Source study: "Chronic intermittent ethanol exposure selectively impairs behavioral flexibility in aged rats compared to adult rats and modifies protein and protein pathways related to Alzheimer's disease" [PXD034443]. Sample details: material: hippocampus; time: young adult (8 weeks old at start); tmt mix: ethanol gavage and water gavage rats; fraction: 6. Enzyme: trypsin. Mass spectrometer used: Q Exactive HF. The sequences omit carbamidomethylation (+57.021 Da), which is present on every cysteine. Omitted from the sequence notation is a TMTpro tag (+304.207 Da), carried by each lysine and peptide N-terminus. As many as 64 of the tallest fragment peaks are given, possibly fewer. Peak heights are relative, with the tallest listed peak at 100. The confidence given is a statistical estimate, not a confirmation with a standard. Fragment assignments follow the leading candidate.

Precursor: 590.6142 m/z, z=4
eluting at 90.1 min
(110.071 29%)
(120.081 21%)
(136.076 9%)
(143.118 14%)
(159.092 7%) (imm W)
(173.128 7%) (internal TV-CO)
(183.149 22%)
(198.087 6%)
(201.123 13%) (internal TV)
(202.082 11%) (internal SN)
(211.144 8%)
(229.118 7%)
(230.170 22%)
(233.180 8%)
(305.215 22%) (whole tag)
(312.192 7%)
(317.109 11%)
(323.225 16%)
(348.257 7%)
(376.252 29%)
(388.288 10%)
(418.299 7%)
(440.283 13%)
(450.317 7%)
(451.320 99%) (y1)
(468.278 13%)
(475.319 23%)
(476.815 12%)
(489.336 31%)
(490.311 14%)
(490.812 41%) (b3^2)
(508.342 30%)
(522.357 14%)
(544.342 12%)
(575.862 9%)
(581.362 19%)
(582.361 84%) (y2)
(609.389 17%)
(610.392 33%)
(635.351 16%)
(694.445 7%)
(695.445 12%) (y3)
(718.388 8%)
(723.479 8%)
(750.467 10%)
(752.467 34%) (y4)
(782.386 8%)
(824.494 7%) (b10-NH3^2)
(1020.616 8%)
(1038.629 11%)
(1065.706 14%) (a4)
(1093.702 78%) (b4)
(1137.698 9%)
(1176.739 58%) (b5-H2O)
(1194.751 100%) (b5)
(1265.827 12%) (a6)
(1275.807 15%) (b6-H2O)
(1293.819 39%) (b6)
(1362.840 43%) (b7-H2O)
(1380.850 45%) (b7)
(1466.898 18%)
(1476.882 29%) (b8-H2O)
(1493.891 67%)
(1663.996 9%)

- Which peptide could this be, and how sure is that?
  1. KGWLTVSNIGIMK (high)

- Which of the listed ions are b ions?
  b3, b4, b5, b6 and b7.

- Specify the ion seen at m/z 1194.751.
  What appears at m/z 1194.751 is b5, namely the first 5 residues (KGWLT), charge 1+.

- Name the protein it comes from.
  Dynamin-3 (Dnm3, Q08877), residues 529 to 541.

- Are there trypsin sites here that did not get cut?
  Missed sites: 1, after K1.